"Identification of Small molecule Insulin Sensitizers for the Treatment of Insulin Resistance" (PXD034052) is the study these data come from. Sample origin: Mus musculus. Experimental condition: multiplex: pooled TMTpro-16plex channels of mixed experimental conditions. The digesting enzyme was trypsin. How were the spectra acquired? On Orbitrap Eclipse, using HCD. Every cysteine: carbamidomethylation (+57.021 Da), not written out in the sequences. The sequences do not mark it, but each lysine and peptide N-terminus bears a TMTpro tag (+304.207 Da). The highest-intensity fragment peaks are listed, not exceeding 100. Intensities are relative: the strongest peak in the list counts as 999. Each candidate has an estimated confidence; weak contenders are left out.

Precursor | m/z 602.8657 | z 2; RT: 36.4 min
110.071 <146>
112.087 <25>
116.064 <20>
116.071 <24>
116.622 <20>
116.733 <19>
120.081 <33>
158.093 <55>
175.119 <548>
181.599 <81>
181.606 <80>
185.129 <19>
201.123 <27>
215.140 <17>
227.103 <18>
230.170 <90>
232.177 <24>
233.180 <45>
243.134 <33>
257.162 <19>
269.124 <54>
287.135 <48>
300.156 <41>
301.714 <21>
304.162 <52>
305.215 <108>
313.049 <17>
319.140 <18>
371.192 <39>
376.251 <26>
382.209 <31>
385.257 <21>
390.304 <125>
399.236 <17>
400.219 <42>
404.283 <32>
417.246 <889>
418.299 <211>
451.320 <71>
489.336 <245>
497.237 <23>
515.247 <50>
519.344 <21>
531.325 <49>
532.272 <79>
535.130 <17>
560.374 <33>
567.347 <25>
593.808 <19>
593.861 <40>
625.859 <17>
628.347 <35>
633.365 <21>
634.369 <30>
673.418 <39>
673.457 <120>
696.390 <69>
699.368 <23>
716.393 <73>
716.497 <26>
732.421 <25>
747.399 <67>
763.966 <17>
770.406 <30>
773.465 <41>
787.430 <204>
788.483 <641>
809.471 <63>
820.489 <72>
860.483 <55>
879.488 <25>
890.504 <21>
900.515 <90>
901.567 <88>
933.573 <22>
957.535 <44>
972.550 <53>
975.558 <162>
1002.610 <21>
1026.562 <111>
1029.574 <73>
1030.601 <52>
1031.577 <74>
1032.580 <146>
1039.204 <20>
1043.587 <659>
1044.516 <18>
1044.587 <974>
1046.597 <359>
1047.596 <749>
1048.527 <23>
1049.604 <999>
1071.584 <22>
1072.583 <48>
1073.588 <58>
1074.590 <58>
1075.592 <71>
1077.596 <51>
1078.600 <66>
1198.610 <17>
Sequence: LALADLER - 0.95
Mods: only the fixed ones
Mass error: +1.7 ppm
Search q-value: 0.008
Precursor neutral mass: 1203.717 Da
Residues the ladder does not order: L3-A4
Fragment matches:
112.09: Imm-R-NH3
158.09: y(1)-NH3
175.12: y(1)
287.14: y(2)-NH3
300.16: internal LAD
304.16: y(2)
305.22: cleaved tag
371.19: internal ALAD
390.30: a(1)
399.24: y(3)-H2O
400.22: y(3)-NH3
417.25: y(3)
418.30: b(1)
489.34: b(2)
515.25: y(4)-NH3
532.27: y(4)
593.86: precursor-H2O++
673.46: b(4)
699.37: y(6)-NH3
716.39: y(6)
770.41: y(7)-NH3
787.43: y(7)
788.48: b(5)
901.57: b(6)
1002.61: a(7)
1030.60: b(7)